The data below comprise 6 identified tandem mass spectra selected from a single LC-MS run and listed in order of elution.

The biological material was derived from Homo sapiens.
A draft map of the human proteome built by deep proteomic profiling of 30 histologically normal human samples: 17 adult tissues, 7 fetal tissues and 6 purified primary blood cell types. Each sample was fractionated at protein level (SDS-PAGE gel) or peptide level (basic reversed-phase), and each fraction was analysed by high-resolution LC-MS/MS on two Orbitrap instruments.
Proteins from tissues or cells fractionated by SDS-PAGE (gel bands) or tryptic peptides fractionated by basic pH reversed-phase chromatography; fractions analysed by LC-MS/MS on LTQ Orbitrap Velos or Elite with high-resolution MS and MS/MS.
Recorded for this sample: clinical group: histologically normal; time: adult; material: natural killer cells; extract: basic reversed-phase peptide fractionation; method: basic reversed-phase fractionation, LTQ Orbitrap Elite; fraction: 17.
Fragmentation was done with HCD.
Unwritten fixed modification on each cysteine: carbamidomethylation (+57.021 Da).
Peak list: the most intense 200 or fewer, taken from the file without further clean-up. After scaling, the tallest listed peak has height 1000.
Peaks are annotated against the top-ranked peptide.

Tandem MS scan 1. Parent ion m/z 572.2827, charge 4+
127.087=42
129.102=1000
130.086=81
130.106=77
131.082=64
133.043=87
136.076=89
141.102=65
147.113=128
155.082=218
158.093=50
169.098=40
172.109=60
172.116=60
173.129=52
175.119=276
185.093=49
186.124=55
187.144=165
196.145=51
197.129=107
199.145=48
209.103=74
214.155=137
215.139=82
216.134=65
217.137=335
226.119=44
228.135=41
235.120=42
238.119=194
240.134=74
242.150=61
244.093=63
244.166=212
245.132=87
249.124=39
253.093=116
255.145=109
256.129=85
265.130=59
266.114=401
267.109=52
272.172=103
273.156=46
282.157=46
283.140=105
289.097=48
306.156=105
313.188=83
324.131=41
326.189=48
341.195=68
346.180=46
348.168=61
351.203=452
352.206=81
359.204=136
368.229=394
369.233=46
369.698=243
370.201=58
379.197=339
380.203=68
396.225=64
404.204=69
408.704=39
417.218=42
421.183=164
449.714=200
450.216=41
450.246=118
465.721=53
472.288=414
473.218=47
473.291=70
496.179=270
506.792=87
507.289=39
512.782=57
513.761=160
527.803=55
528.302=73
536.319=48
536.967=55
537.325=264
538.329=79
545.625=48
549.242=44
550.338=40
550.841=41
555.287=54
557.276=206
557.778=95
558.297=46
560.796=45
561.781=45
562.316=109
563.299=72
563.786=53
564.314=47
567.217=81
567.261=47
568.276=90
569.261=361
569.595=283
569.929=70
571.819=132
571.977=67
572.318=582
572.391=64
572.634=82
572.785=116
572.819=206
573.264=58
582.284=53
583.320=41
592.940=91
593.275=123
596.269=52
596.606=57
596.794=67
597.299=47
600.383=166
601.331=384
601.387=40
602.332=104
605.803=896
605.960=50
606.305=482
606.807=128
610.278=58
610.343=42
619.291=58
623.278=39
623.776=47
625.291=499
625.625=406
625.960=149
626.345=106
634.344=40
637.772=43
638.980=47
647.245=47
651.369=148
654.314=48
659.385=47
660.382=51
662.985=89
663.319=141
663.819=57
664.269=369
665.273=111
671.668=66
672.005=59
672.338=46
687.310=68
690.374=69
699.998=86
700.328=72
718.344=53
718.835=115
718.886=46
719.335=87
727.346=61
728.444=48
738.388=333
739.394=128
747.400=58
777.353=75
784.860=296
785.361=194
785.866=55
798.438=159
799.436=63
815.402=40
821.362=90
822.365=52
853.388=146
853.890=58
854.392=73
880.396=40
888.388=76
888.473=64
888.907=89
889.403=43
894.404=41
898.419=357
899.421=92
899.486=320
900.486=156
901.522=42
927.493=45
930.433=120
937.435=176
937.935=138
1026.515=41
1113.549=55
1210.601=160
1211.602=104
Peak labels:
- y1 +R, 175.12
- y2 +P, 272.17
- y3 +S, 359.20
- y4 +L, 472.29
- y5 +E, 601.33
- y6 +H, 738.39
- y6 2+, 369.70
- y7 +C, 898.42
- y7 2+, 449.71
- y8 +K, 1026.52
- y8 2+, 513.76
- y9 +S, 1113.55
- y9 2+, 557.28
- y10 +P, 1210.60
- y10 2+, 605.80
- y10 3+, 404.20
- y11 2+ +D, 663.32
- y12 2+ +Q, 727.35
- y13 2+ +D, 784.86
- y14 2+ +H, 853.39
- y14 3+, 569.26
- y15 2+ +A, 888.91
- y15 3+, 592.94
- y16 2+ +P, 937.44
- y16 3+, 625.29
- y17 3+ +L, 662.99
- b1 +[+43.0058]-K, 172.11
- b7 2+, 417.22
- y1-NH3, 158.09
- y2-NH3, 255.15
- y3-H2O, 341.20
- y4-NH3 2+, 228.14
- y5-H2O, 583.32
- y10-H2O 2+, 596.79
- y11-H2O 2+, 654.31
- y12-H2O 2+, 718.34
- y12-NH3 2+, 718.84
- b2-H2O, 282.16
- b2-NH3, 283.14
- b3-NH3, 396.23
- b5-NH3, 564.31
- b7-NH3 2+, 408.70
- PA-CO internal, 141.10
- PA internal, 169.10
- PS internal, 185.09
- AH internal, 209.10
- QL-CO internal, 214.16
- SK internal, 216.13
- QL internal, 242.15
- DQ internal, 244.09
- HD internal, 253.09
- HE internal, 267.11
- PAH internal, 306.16
- PSK internal, 313.19
- AHD internal, 324.13
- PAHD internal, 421.18
- PSKC internal, 473.22
- HDQD internal, 496.18
- PAHDQ internal, 549.24
- PSKCH internal, 610.28
- PAHDQD internal, 664.27
- C(cam) immonium, 133.04
- y6 2+ iso1, 370.20
- y7 2+ iso1, 450.22
- y4 iso1, 473.29
- y9 2+ iso1, 557.78
- y14 3+ iso1, 569.60
- y14 3+ iso2, 569.93
- y15 3+ iso1, 593.28
- y10-H2O 2+ iso1, 597.30
- y5 iso1, 602.33
- y10 2+ iso1, 606.31
- y10 2+ iso2, 606.81
- y16 3+ iso1, 625.63
- y16 3+ iso2, 625.96
- y11 2+ iso1, 663.82
- PAHDQD internal iso1, 665.27
- y12-NH3 2+ iso1, 719.34
- y6 iso1, 739.39
- y13 2+ iso1, 785.36
- y13 2+ iso2, 785.87
- y14 2+ iso1, 853.89
- y14 2+ iso2, 854.39
- y15 2+ iso1, 889.40
- y7 iso1, 899.42
- y16 2+ iso1, 937.94
- y10 iso1, 1211.60
Assignment: [+43.0058]-KQLPAHDQDPSKCHELSPR
Chance of being right: 99%
Runners-up: none in contention
Formula: C95H152N32O32S
Matched intensity: 51%
Bond coverage: 18 of 18
Precursor neutral mass: 2285.102 Da

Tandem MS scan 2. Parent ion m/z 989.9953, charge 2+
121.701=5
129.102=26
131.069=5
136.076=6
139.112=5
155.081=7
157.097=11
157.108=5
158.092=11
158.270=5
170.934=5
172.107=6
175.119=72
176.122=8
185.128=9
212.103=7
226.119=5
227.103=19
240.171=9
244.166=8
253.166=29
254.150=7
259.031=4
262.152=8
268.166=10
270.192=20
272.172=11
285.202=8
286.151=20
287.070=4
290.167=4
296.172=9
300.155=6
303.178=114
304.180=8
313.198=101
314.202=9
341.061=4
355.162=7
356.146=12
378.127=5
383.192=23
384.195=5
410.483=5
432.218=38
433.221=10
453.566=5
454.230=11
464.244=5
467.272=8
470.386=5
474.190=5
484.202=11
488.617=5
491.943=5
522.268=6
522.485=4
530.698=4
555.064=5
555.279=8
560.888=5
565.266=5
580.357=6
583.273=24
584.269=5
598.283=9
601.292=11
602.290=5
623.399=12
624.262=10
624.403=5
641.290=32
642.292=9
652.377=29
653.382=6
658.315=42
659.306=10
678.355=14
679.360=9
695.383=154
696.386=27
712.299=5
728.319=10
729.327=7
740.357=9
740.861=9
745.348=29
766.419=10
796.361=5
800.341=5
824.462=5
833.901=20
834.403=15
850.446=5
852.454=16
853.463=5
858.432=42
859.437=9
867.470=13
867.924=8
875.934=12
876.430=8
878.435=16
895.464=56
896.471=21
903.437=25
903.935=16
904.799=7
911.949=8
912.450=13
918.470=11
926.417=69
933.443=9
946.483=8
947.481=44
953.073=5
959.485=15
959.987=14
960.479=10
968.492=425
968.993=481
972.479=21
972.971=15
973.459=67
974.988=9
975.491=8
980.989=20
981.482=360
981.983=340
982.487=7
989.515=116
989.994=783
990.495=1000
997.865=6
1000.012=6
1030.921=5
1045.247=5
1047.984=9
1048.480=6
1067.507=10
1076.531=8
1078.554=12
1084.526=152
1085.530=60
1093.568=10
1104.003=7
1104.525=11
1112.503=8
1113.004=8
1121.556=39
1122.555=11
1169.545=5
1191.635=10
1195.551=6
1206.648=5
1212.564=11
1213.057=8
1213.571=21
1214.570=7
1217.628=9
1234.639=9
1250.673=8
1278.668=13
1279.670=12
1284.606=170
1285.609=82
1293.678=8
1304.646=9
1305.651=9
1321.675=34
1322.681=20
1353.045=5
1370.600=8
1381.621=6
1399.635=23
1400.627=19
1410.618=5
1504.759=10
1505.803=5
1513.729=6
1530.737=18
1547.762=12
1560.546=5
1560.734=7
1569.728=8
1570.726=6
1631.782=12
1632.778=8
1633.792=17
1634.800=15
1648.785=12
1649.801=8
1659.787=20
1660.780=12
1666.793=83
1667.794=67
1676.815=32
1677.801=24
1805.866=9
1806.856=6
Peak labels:
- y1 +R, 175.12
- y2 +Q, 303.18
- y3 +E, 432.22
- y5 +PE, 658.32
- y6 +S, 745.35
- y7 +L, 858.43
- y9 +PE, 1084.53
- y10 +E, 1213.57
- y11 +A, 1284.61
- y12 +D, 1399.64
- y14 +GL, 1569.73
- y15 +P, 1666.79
- y15 2+, 833.90
- y16 2+ +R, 911.95
- b1 +[+43.0058]-L, 157.10
- b2 +R, 313.20
- b4 +PG, 467.27
- b5 +L, 580.36
- b6 +D, 695.38
- b7 +A, 766.42
- b8 +E, 895.46
- b10 +PE, 1121.56
- b11 +L, 1234.64
- b12 +S, 1321.68
- b14 +PE, 1547.76
- b15 +E, 1676.82
- y1-H2O, 157.11
- y1-NH3, 158.09
- y2-NH3, 286.15
- y5-NH3, 641.29
- y6-NH3, 728.32
- y9-NH3, 1067.51
- y10-H2O, 1195.55
- y10-H2O 2+, 598.28
- y12-H2O, 1381.62
- y15-H2O, 1648.79
- y16-NH3, 1805.87
- y16-NH3 2+, 903.44
- b2-NH3, 296.17
- b6-NH3, 678.36
- b8-NH3, 878.44
- b10-NH3, 1104.53
- b12-NH3, 1304.65
- b14-NH3, 1530.74
- b15-NH3, 1659.79
- a1, 129.10
- a2, 285.20
- a8, 867.47
- a10, 1093.57
- a11, 1206.65
- a12, 1293.68
- prec-H2O 2+, 980.99
- prec-NH3 2+, 981.48
- prec 2+, 989.99
- PG internal, 155.08
- EP internal, 227.10
- PGL internal, 268.17
- LDA internal, 300.16
- EPE internal, 356.15
- PGLD internal, 383.19
- PGLDA internal, 454.23
- PEEQ internal, 484.20
- PGLDAE internal, 583.27
- y1 iso1, 176.12
- y2 iso1, 304.18
- b2 iso1, 314.20
- PGLD internal iso1, 384.20
- y3 iso1, 433.22
- y5-NH3 iso1, 642.29
- b6-NH3 iso1, 679.36
- b6 iso1, 696.39
- y6-NH3 iso1, 729.33
- y15 2+ iso1, 834.40
- y7 iso1, 859.44
- b8 iso1, 896.47
- y16-NH3 2+ iso1, 903.94
- y16 2+ iso1, 912.45
- prec-NH3 2+ iso1, 981.98
- prec-NH3 2+ iso2, 982.49
- prec 2+ iso1, 990.50
- y9 iso1, 1085.53
- b10 iso1, 1122.56
- y10 iso1, 1214.57
- y11 iso1, 1285.61
- b12-NH3 iso1, 1305.65
- b12 iso1, 1322.68
- y12 iso1, 1400.63
- y14 iso1, 1570.73
- y15-H2O iso1, 1649.80
- b15-NH3 iso1, 1660.78
- y15 iso1, 1667.79
- y16-NH3 iso1, 1806.86
Assignment: [+43.0058]-LRPGLDAEPELSPEEQR
Chance of being right: 99%
Runners-up: none in contention
Formula: C83H135N25O31
Matched intensity: 70%
Bond coverage: 14 of 16
Precursor neutral mass: 1977.976 Da

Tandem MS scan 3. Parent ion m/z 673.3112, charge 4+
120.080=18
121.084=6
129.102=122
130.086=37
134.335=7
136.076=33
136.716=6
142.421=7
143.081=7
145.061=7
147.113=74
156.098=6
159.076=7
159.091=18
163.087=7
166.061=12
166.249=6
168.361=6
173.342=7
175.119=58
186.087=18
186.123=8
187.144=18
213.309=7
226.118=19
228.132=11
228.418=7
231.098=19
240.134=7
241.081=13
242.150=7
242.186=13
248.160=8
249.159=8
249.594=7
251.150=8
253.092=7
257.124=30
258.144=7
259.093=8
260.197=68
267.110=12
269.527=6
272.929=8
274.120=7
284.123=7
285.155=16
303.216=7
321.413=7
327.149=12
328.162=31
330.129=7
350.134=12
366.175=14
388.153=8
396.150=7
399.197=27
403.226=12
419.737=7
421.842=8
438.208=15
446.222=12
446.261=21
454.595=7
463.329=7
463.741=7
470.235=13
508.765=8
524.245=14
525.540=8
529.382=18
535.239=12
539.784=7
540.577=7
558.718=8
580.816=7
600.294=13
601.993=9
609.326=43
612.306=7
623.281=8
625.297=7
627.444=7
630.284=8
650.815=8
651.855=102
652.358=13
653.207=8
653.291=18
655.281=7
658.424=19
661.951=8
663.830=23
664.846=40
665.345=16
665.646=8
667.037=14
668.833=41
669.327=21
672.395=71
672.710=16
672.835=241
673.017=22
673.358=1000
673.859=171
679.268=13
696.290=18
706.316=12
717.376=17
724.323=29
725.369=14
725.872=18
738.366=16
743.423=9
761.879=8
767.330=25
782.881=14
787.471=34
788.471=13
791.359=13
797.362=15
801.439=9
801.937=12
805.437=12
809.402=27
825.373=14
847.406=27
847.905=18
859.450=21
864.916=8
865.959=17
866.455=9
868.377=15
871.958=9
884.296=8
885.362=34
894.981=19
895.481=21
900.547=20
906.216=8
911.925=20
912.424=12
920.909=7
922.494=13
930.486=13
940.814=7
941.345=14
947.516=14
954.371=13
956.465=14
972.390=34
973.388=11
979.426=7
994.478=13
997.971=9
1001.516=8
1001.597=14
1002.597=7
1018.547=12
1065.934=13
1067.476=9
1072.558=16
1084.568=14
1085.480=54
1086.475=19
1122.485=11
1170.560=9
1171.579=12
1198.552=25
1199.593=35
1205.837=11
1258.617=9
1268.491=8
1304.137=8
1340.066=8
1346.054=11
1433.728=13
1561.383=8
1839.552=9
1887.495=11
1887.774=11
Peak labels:
- y1 +K, 147.11
- y2 +I, 260.20
- y4 +GE, 446.26
- y5 +Y, 609.33
- y6 +E, 738.37
- y7 +A, 809.40
- y8 +F, 956.47
- y9 +K, 1084.57
- y10 +D, 1199.59
- y10 2+, 600.29
- y11 2+ +H, 668.83
- y11 3+, 446.22
- y12 2+ +I, 725.37
- y13 2+ +D, 782.88
- y14 2+ +E, 847.41
- y15 2+ +E, 911.93
- y17 2+ +AT, 997.97
- y17 3+, 665.65
- y20 3+ +HEE, 797.36
- b1 +[+43.0058]-T, 145.06
- b4 +GVH, 438.21
- b6 +EE, 696.29
- b7 +A, 767.33
- b8 +T, 868.38
- y1-H2O, 129.10
- y1-NH3, 130.09
- y2-H2O, 242.19
- EEA internal, 330.13
- EYG internal, 350.13
- VHE internal, 366.18
- HEE internal, 396.15
- F immonium, 120.08
- Y immonium, 136.08
- y12 2+ iso1, 725.87
- y14 2+ iso1, 847.91
- y15 2+ iso1, 912.42
Assignment: [+43.0058]-TGVHEEATEEDIHDKFAEYGEIK
Chance of being right: 99%
Runners-up: none in contention
Formula: C116H172N30O44
Matched intensity: 21%
Bond coverage: 19 of 22
Precursor neutral mass: 2689.216 Da

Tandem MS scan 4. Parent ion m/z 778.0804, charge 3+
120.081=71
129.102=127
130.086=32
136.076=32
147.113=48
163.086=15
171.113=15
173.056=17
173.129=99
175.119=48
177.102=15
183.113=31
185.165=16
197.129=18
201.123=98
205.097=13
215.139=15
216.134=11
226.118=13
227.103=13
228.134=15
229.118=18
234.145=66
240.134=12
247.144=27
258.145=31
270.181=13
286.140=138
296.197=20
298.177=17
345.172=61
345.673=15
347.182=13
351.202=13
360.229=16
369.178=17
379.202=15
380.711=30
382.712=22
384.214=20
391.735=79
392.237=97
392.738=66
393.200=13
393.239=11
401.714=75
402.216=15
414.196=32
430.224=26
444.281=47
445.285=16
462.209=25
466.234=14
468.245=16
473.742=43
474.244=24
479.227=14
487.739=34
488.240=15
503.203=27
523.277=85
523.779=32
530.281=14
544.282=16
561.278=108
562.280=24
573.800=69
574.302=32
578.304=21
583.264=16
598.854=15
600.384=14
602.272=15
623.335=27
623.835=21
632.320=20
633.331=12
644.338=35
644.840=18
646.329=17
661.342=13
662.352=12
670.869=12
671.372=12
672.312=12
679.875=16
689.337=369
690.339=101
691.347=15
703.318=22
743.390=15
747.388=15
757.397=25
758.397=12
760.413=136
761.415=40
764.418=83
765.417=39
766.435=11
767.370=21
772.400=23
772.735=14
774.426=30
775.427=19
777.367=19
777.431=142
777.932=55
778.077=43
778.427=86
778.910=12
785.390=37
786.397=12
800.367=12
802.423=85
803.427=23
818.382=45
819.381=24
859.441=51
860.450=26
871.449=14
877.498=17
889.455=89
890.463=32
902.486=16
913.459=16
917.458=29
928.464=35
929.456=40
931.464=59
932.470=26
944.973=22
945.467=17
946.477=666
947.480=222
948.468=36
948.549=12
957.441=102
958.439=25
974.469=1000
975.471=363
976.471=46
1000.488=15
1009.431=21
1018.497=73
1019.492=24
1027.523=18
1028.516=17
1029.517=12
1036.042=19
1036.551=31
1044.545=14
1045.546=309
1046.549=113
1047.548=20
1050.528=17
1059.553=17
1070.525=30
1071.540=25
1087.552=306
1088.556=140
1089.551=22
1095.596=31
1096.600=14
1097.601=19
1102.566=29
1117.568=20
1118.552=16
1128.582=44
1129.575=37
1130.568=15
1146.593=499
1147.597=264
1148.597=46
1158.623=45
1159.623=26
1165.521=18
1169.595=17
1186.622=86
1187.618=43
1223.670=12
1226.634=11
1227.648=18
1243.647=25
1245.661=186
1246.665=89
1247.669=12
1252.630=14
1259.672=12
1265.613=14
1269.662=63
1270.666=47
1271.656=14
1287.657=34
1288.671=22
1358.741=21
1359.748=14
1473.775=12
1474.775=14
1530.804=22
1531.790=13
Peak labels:
- y1 +K, 147.11
- y2 +S, 234.15
- y4 +PL, 444.28
- y5 +R, 600.38
- y6 +C, 760.41
- y6 2+, 380.71
- y7 +E, 889.46
- y8 +G, 946.48
- y8 2+, 473.74
- y9 +V, 1045.55
- y9 2+, 523.28
- y10 +T, 1146.59
- y10 2+, 573.80
- y11 +V, 1245.66
- y11 2+, 623.34
- y12 +I, 1358.74
- y12 2+, 679.88
- y13 +D, 1473.78
- y14 +G, 1530.80
- b2 +[+43.0058]-FR, 347.18
- b3 +D, 462.21
- b4 +V, 561.28
- b5 +Q, 689.34
- b5 2+, 345.17
- b6 +I, 802.42
- b6 2+, 401.71
- b7 +G, 859.44
- b7 2+, 430.22
- b8 +D, 974.47
- b8 2+, 487.74
- b9 +I, 1087.55
- b9 2+, 544.28
- b10 +V, 1186.62
- b11 +T, 1287.66
- b11 2+, 644.34
- b16 2+, 944.97
- y1-H2O, 129.10
- y1-NH3, 130.09
- y2-H2O, 216.13
- y6-NH3, 743.39
- y7-H2O, 871.45
- y8-H2O, 928.46
- y8-NH3, 929.46
- y10-H2O, 1128.58
- y11-H2O, 1227.65
- y12-H2O 2+, 670.87
- b5-NH3, 672.31
- b6-NH3, 785.39
- b6-NH3 2+, 393.20
- b8-NH3, 957.44
- b8-NH3 2+, 479.23
- b9-NH3, 1070.53
- b10-NH3, 1169.60
- b11-H2O, 1269.66
- a1, 163.09
- a5, 661.34
- a6, 774.43
- a9, 1059.55
- a10, 1158.62
- a11, 1259.67
- prec-NH3 3+, 772.40
- prec 3+, 778.08
- IG internal, 171.11
- GD internal, 173.06
- VT-CO internal, 173.13
- VT-H2O internal, 183.11
- VT internal, 201.12
- VQ internal, 228.13
- DI internal, 229.12
- TVG-H2O internal, 240.13
- TVG internal, 258.15
- IGD internal, 286.14
- PLS internal, 298.18
- QIGD internal, 414.20
- GECR internal, 503.20
- F immonium, 120.08
- b5 2+ iso1, 345.67
- b6 2+ iso1, 402.22
- y4 iso1, 445.29
- y8 2+ iso1, 474.24
- b8 2+ iso1, 488.24
- y9 2+ iso1, 523.78
- b4 iso1, 562.28
- y10 2+ iso1, 574.30
- y11 2+ iso1, 623.84
- b11 2+ iso1, 644.84
- y12-H2O 2+ iso1, 671.37
- b5 iso1, 690.34
- b5 iso2, 691.35
- y6 iso1, 761.42
- prec-NH3 3+ iso1, 772.74
- a6 iso1, 775.43
- b6-NH3 iso1, 786.40
- b6 iso1, 803.43
- b7 iso1, 860.45
- y7 iso1, 890.46
- b16 2+ iso1, 945.47
- y8 iso1, 947.48
- b8-NH3 iso1, 958.44
- b8 iso1, 975.47
- b8 iso2, 976.47
- y9 iso1, 1046.55
- y9 iso2, 1047.55
- b9 iso1, 1088.56
- b9 iso2, 1089.55
- y10-H2O iso1, 1129.58
- y10 iso1, 1147.60
- y10 iso2, 1148.60
- a10 iso1, 1159.62
- b10 iso1, 1187.62
- y11 iso1, 1246.67
- y11 iso2, 1247.67
- b11-H2O iso1, 1270.67
- b11 iso1, 1288.67
- y12 iso1, 1359.75
- y13 iso1, 1474.78
Assignment: [+43.0058]-FRDVQIGDIVTVGECRPLSK
Chance of being right: 99%
Runners-up: none in contention
Formula: C100H166N30O32S
Matched intensity: 79%
Bond coverage: 17 of 19
Precursor neutral mass: 2331.219 Da

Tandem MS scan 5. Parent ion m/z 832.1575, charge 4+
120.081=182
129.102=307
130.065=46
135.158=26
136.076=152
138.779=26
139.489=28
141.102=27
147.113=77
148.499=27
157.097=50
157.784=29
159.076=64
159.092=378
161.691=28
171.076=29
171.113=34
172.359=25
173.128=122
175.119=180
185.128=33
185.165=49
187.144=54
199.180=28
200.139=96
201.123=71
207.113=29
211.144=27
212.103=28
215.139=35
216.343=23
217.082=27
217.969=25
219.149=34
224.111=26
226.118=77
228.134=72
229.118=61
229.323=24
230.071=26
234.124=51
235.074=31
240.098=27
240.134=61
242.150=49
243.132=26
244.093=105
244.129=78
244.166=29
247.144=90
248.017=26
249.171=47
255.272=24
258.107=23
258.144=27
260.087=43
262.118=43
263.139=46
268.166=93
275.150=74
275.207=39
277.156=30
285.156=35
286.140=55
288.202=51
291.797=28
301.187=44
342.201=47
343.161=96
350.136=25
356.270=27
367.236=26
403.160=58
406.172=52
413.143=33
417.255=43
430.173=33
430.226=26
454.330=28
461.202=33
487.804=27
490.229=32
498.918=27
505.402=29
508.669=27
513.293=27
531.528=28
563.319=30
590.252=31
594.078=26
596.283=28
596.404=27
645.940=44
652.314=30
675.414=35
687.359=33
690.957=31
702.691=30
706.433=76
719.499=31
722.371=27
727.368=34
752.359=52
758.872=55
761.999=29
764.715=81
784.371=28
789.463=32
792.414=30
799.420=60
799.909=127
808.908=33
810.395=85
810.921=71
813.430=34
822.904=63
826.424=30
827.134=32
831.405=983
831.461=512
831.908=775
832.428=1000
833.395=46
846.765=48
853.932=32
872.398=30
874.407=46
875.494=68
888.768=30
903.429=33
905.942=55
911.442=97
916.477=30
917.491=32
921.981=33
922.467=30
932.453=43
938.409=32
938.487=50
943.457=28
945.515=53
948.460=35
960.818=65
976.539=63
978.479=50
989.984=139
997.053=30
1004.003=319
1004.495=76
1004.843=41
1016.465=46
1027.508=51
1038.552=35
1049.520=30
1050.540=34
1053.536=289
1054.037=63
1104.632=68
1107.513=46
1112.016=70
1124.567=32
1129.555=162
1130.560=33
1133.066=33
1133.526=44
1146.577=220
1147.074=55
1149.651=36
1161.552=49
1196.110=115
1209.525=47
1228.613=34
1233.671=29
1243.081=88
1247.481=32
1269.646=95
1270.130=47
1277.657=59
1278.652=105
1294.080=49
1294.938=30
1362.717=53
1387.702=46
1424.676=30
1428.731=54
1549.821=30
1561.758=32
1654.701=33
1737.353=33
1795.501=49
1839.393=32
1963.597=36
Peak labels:
- y1 +R, 175.12
- y6, 675.41
- y8 +EA, 875.49
- y9 +T, 976.54
- y10 +K, 1104.63
- y11 +E, 1233.67
- y12 +E, 1362.72
- y15 2+ +SQE, 853.93
- y16 2+ +D, 911.44
- y18 2+ +GK, 1004.00
- y19 2+ +V, 1053.54
- y19 3+, 702.69
- y20 2+ +W, 1146.58
- y20 3+, 764.72
- y21 2+ +V, 1196.11
- y22 2+ +F, 1269.65
- y22 3+, 846.77
- y24 3+ +QV, 922.47
- y25 3+ +D, 960.82
- b2 +[+43.0058]-DT, 260.09
- DQV internal, 343.16
- TWD internal, 403.16
- WDQ internal, 430.17
- KTEA internal, 430.23
- DQVF internal, 490.23
- F immonium, 120.08
- W immonium, 159.09
- y18 2+ iso1, 1004.50
- y19 2+ iso1, 1054.04
- y20 2+ iso1, 1147.07
Assignment: [+43.0058]-DTWDQVFVWVGKDSQEEEKTEALTSAKR
Chance of being right: 99%
Runners-up: none in contention
Formula: C145H221N39O51
Matched intensity: 22%
Bond coverage: 17 of 27
Precursor neutral mass: 3324.601 Da

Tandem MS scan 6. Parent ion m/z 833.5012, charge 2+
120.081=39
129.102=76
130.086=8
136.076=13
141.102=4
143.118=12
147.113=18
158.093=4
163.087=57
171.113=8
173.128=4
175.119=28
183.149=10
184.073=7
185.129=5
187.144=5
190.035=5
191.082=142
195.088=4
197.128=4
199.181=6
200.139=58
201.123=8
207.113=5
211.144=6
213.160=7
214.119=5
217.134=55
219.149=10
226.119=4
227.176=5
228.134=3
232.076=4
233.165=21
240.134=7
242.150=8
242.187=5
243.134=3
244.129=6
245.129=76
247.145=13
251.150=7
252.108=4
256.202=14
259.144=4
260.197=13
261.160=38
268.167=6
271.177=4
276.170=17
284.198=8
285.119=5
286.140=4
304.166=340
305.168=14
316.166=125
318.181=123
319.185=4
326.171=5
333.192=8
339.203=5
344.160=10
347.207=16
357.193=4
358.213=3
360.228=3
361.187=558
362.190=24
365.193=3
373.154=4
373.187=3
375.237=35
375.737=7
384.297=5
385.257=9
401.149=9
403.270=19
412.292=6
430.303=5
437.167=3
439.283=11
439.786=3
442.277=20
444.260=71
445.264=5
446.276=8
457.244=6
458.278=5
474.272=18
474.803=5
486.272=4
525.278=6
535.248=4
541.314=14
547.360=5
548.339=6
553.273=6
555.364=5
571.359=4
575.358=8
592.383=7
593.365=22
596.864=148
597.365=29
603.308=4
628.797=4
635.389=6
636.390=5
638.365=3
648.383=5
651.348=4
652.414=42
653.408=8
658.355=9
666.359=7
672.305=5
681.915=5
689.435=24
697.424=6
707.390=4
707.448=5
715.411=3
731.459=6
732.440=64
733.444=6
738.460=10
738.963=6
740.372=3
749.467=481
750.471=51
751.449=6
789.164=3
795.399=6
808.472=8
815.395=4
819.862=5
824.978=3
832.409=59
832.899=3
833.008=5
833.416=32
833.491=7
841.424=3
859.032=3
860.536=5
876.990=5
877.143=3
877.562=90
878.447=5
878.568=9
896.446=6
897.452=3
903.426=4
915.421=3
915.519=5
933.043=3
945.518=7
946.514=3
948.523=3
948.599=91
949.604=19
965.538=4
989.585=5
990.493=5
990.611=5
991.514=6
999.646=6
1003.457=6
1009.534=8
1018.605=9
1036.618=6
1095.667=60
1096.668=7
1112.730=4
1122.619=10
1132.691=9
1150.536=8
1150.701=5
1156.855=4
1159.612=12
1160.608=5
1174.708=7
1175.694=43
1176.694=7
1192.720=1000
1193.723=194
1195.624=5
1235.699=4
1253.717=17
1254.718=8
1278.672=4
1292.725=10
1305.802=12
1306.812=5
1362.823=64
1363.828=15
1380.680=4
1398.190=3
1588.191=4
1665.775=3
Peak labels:
- y1 +R, 175.12
- y3 +PL, 385.26
- y4 +G, 442.28
- y5 +L, 555.36
- y6 +P, 652.41
- y7 +P, 749.47
- y7 2+, 375.24
- y8 +K, 877.56
- y8 2+, 439.28
- y9 +A, 948.60
- y9 2+, 474.80
- y10 +F, 1095.67
- y10 2+, 548.34
- y11 +P, 1192.72
- y11 2+, 596.86
- y12 +I, 1305.80
- y12 2+, 653.41
- y13 +G, 1362.82
- y13 2+, 681.92
- y14 2+ +L, 738.46
- b1 +[+43.0058]-F, 191.08
- b2 +L, 304.17
- b3 +G, 361.19
- b4 +I, 474.27
- y1-NH3, 158.09
- y2-NH3, 271.18
- y6-NH3, 635.39
- y7-NH3, 732.44
- y8-NH3, 860.54
- y11-NH3, 1175.69
- a1, 163.09
- a2, 276.17
- a3, 333.19
- a4, 446.28
- prec-NH3 2+, 824.98
- prec 2+, 833.49
- LG-CO internal, 143.12
- LG internal, 171.11
- IP-CO internal, 183.15
- AK internal, 200.14
- IP internal, 211.14
- PF-CO internal, 217.13
- PF internal, 245.13
- GIP internal, 268.17
- LGI internal, 284.20
- PFA internal, 316.17
- FAK internal, 347.21
- IPF internal, 358.21
- PFAK internal, 444.26
- PFAKP internal, 541.31
- PPLGPL internal, 575.36
- PFAKPP internal, 638.37
- F immonium, 120.08
- b2 iso1, 305.17
- b3 iso1, 362.19
- y7 2+ iso1, 375.74
- y8 2+ iso1, 439.79
- PFAK internal iso1, 445.26
- y11 2+ iso1, 597.37
- y6-NH3 iso1, 636.39
- y7-NH3 iso1, 733.44
- y14 2+ iso1, 738.96
- y7 iso1, 750.47
- y8 iso1, 878.57
- y9 iso1, 949.60
- y10 iso1, 1096.67
- y11-NH3 iso1, 1176.69
- y11 iso1, 1193.72
- y12 iso1, 1306.81
- y13 iso1, 1363.83
Assignment: [+43.0058]-FLGIPFAKPPLGPLR
Chance of being right: 99%
Runners-up: none in contention
Formula: C82H128N20O17
Matched intensity: 80%
Bond coverage: 13 of 14
Precursor neutral mass: 1664.988 Da